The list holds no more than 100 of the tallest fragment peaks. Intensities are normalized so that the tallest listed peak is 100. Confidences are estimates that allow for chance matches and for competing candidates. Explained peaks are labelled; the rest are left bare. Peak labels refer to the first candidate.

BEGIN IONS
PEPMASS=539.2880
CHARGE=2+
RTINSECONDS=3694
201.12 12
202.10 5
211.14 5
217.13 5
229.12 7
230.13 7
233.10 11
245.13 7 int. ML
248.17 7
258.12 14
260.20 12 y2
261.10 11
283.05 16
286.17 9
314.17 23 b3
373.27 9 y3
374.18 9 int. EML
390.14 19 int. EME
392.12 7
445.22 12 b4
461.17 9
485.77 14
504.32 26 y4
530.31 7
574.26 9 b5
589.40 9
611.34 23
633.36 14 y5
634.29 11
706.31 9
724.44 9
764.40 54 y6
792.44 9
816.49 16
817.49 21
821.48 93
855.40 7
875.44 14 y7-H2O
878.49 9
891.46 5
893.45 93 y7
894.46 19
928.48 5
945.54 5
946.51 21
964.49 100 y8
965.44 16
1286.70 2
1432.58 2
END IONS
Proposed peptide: IAEMEMLLK 0.99
Modified residues: none
Chemical formula: C47H84N10O14S2
Calculated monoisotopic mass: 1076.5610 Da
Mass error: +0.4 ppm
Bonds covered: 7 of 8
Order taken from the database: L8-K9

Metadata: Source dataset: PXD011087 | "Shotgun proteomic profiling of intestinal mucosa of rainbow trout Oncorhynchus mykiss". In terms of species, the sample is from Oncorhynchus mykiss. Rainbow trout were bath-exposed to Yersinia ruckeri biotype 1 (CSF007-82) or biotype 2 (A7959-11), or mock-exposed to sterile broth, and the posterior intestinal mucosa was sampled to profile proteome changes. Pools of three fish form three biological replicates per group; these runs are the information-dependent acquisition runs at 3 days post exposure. Digestion: trypsin. Instrument for these spectra: TripleTOF 5600.